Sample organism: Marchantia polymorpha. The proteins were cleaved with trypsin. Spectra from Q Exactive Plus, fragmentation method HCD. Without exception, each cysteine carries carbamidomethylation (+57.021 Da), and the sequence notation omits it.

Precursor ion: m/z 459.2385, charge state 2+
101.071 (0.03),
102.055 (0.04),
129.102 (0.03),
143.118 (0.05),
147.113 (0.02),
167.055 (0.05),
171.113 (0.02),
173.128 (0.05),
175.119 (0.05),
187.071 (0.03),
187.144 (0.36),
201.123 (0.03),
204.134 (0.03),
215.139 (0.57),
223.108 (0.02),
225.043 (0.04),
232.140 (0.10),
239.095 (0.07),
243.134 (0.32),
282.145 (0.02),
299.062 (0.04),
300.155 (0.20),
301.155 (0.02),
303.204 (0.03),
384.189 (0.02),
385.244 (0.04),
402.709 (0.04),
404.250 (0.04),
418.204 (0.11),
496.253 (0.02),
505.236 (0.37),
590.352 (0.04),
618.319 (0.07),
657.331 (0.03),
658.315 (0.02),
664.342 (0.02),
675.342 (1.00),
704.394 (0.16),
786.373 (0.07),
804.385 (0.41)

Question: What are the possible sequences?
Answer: IEGLSGEGR (99%)

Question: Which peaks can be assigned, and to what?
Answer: 102.055 = immonium E, 143.118 = GL-CO internal, 171.113 = GL internal, 173.128 = LS-CO internal, 175.119 = y1, 187.071 = EG internal, 201.123 = LS internal, 215.139 = a2, 232.140 = y2, 243.134 = b2, 282.145 = b3-H2O, 300.155 = b3, 418.204 = y4, 505.236 = y5, 618.319 = y6, 657.331 = y7-H2O, 658.315 = y7-NH3, 675.342 = y7, 786.373 = y8-H2O, 804.385 = y8
Probable second peptide in the scan: TLNSVTVGK/2 at m/z 459.77, with 147.113 = y1, 204.134 = y2, 303.204 = y3, 404.250 = y4, 590.352 = y6, 704.394 = y7